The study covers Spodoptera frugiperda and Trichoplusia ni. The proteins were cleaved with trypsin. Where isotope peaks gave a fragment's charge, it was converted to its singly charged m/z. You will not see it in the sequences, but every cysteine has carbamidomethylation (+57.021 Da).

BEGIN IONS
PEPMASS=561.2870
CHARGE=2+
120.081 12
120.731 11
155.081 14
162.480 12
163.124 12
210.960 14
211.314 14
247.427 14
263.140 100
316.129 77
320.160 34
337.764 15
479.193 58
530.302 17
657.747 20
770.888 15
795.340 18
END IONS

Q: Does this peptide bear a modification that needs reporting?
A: No, there is none to report.

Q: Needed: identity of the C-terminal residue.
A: Phenylalanine [F].

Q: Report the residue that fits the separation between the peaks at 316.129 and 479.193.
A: Between the peaks lies a gap of 163.064, matching tyrosine (Y), for which the residue mass is 163.063.

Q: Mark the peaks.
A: 263.140: y2, 316.129: b2, 479.193: b3, 320.160: y3, 530.302: y5, 155.081: internal-GP, 120.081: F immonium

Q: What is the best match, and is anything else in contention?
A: WEYIPLGPF
Confidence: firm, 99%

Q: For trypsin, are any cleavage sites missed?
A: It has none.